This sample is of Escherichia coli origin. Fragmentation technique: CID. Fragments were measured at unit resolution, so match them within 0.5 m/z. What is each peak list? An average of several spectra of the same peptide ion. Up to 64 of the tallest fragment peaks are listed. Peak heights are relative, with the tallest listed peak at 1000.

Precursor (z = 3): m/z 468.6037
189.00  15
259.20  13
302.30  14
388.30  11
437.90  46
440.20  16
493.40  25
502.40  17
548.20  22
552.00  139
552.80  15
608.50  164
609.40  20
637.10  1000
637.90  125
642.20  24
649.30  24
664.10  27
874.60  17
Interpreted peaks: y7^2 at 437.90 | y8-18^2 at 493.40 | y9^2 at 552.00 | y10^2 at 608.50 | y11^2 at 637.10 | y7 at 874.60
Hits:
* MGLVEPLKELFK	0.99
Modified residues: none
Molecular formula: C66H110N14O17S
Calculated mass: 1402.7894 Da
Share of listed intensity explained: 80%
Bond coverage: 4 of 11
Protein: GMP synthase [glutamine-hydrolyzing] (guaA, P04079)
Residues: 370-381
Species: Escherichia coli
Residues the ladder does not order: V4-E5, P6-K12